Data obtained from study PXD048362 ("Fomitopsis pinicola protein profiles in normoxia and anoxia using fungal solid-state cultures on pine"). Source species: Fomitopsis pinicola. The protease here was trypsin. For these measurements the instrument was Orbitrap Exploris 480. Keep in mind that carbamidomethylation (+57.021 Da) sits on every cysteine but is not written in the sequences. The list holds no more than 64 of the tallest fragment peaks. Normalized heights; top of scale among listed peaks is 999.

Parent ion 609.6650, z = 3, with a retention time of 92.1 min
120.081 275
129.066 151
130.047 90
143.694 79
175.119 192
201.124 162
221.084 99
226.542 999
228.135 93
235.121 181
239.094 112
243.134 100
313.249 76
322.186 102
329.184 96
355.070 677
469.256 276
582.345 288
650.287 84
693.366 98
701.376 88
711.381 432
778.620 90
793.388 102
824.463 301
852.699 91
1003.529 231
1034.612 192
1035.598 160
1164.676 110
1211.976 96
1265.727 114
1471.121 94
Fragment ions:
120.081 → immonium F
129.066 → b2
175.119 → y1
201.124 → VT internal
228.135 → b3
235.121 → PH internal
243.134 → LE internal
322.186 → y2
329.184 → b4
469.256 → y3
582.345 → y4
693.366 → y5-H2O
701.376 → y11++
711.381 → y5
793.388 → b8
824.463 → y6
1003.529 → b10
1034.612 → y8
Best hit: GAVTPHTEPLLELFFR
Assignment confidence: 99%
Lower-ranked matches: none
Modifications: none; Molecular formula: C86H131N21O23; Monoisotopic mass: 1825.9727 Da; Precursor error: +0.3 ppm; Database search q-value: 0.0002; Order not shown by the fragments: G1-A2, H6-E8, P9-L10